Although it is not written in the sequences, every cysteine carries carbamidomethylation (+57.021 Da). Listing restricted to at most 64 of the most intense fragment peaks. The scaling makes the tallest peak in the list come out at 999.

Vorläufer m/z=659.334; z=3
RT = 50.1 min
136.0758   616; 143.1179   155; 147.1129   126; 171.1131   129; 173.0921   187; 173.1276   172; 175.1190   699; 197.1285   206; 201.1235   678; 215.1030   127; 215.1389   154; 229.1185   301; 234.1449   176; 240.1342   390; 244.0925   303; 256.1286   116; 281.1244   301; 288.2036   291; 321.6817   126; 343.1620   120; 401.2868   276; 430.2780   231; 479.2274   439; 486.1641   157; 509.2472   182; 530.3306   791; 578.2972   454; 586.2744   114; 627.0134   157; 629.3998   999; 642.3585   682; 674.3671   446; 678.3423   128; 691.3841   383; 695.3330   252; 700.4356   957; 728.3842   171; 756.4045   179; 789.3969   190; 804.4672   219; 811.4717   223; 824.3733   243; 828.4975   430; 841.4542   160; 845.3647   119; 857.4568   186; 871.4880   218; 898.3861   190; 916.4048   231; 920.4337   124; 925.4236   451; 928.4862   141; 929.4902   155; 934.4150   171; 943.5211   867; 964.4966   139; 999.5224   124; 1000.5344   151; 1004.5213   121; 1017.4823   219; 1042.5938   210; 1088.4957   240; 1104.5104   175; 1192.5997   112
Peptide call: ATTGSSVDSGAVDQAVEIIR
Assignment confidence: near certain, 99%
Modifications: none
Chemical formula: C81H138N24O33
Theoretical neutral mass: 1974.9858 Da
Explained intensity: 37%
Cleavages seen: 10 of 19
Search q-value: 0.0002
From protein: Protein translocase subunit SecD (secD, Q0RNU3)
Measured neutral mass: 1974.980 Da
Order not fixed by the main ion series: A1-T2, T3-A11
Fragment assignments:
m/z 173.0921: b2
m/z 175.1190: y1
m/z 256.1286: b3-H2O
m/z 288.2036: y2
m/z 343.1620: internal VDQ
m/z 401.2868: y3
m/z 530.3306: y4
m/z 629.3998: y5
m/z 678.3423: y13-NH3 2+
m/z 700.4356: y6
m/z 811.4717: y7-NH3
m/z 828.4975: y7
m/z 845.3647: b10-H2O
m/z 916.4048: b11-H2O
m/z 934.4150: b11
m/z 943.5211: y8
m/z 1042.5938: y9
Probable second peptide in the scan: EGGMEIEEVAATNPDALAR (3+), giving b3 244.0925, y4 430.2780, y6 642.3585, y7 756.4045, y9 928.4862, y10 999.5224

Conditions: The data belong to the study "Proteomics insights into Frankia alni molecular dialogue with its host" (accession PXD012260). Species sampled: Frankia alni ACN14a. Proteomic profiling of the nitrogen-fixing actinobacterium Frankia alni ACN14a to define proteins involved in its molecular dialogue with its actinorhizal plant host. Experimental condition: strain: ACN14a. enzyme=trypsin. Acquisition instrument: Q Exactive.